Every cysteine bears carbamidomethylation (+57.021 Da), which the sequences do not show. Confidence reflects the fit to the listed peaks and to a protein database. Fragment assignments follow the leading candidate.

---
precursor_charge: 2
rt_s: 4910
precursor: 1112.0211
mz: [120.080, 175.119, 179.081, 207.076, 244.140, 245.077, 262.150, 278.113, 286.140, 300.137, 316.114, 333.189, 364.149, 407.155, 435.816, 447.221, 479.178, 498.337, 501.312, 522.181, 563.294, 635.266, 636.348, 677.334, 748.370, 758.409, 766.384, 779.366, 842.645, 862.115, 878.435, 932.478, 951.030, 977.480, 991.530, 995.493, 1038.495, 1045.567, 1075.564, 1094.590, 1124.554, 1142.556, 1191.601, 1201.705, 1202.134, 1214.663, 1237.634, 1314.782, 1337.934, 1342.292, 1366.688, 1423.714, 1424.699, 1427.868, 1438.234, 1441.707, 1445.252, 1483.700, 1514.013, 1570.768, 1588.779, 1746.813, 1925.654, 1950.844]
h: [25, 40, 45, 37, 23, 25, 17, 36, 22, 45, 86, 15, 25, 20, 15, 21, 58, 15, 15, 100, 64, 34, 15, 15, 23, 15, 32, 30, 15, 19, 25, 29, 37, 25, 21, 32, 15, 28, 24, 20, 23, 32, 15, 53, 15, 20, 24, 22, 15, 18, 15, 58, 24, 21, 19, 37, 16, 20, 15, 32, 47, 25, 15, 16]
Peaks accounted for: 175.119 = y1 | 262.150 = y2 | 333.189 = y3 | 766.384 = y7 | 995.493 = y9 | 1142.556 = y10 | 1441.707 = y13 | 1588.779 = y14 | 207.076 = b1 | 278.113 = b2 | 407.155 = b3 | 522.181 = b4 | 635.266 = b5 | 244.140 = y2-H2O | 563.294 = y5-H2O | 677.334 = y6-H2O | 748.370 = y7-H2O | 977.480 = y9-H2O | 1124.554 = y10-H2O | 1237.634 = y11-H2O | 1570.768 = y14-H2O | 179.081 = a1 | 245.077 = int ED | 316.114 = int AED | 447.221 = int IFGE | 120.080 = imm(F)
Sequence: [+43.0058]-YAEDIFGELFTQANTFASR (confidence 99%)
Modifications: carbamylation on the N-terminus
Calculated monoisotopic mass: 2222.0280 Da
Error: -0.2 ppm
Matched intensity: 51%
Species: Homo sapiens
Precursor neutral mass: 2222.028 Da
Order not fixed by the main ion series: G7-L9, T11-Q12, A13-F16

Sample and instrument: organism=Homo sapiens. Recorded for this sample: clinical group: histologically normal; time: adult; material: CD4+ T cells; extract: basic reversed-phase peptide fractionation; method: basic reversed-phase fractionation, LTQ Orbitrap Elite; fraction: 01. The proteins had been digested by trypsin. Peptide fragmentation: HCD.